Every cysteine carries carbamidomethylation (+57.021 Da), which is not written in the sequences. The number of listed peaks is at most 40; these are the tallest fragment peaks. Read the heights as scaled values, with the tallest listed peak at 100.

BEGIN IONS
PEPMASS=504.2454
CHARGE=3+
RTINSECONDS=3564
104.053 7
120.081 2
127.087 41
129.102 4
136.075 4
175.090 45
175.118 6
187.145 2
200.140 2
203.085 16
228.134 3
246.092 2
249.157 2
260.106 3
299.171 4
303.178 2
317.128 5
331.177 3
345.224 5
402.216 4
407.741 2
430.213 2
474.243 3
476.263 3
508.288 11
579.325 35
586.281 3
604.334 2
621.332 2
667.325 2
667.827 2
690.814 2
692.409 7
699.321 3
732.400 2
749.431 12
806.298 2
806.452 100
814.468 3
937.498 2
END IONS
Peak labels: 175.12 -> y1, 621.33 -> y5, 749.43 -> y6, 699.32 -> y11++, 228.13 -> b2, 732.40 -> y6-NH3, 667.33 -> y11-CH4SO++, 690.81 -> y11-NH3++, 200.14 -> a2, 104.05 -> immonium M, 120.08 -> immonium F, 667.83 -> y11-CH4SO++ iso1
Best hit: INEEEM(ox)KDAFLR
ID confidence: 0.90
Precursor mass error: +0.7 ppm; Bonds covered: 5 of 11; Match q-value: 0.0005; Neutral mass: 1509.714 Da; Order not fixed by the main ion series: E3-M6, D8-L11
Further peaks fit a co-eluting peptide: AMGGIAYGLR/2 at m/z 504.77, with 203.09 -> b2, 260.11 -> b3, 317.13 -> b4, 345.22 -> y3, 430.21 -> b5, 508.29 -> y4, 579.33 -> y5, 692.41 -> y6, 806.45 -> y8

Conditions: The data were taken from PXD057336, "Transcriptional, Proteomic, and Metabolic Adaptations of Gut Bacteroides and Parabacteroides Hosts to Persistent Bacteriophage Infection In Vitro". The protease used was trypsin. MS2 spectra: HCD, acquired on Orbitrap Exploris 480.